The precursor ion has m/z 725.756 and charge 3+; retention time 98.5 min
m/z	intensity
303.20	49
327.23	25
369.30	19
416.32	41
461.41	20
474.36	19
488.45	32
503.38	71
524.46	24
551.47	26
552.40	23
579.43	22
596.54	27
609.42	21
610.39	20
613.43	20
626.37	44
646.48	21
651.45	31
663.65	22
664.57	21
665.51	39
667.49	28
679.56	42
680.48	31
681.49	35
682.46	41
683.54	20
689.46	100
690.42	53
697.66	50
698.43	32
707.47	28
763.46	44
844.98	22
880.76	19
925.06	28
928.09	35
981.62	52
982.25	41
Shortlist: {"NVIFSPLSVSIALAFLSLGAR": "75%", "NVIFSPLSISIALGFLSLGAR": "15%"}
Measured neutral mass: 2174.246 Da
Assignments, assuming the first:
- y3, 303.20
- b3, 327.23
- y4, 416.32
- b4 or y9^2, 474.36
- y5, 503.38
- b11^2, 579.43
- y7, 763.46
- b17^2, 880.76
- y18^2, 925.06
- b18-18^2, 928.09
- y19^2, 981.62

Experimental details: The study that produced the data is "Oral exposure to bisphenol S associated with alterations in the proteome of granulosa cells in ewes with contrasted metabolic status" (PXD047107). The sample under study is from Ovis aries. Experimental condition: strain: Ile-de-France; material: granulosa cells from preovulatory follicles; fraction: gel band 1. Protein cleavage by trypsin. The instrument in this experiment was LTQ Orbitrap Velos. Fragment m/z values are accurate only to about 0.5.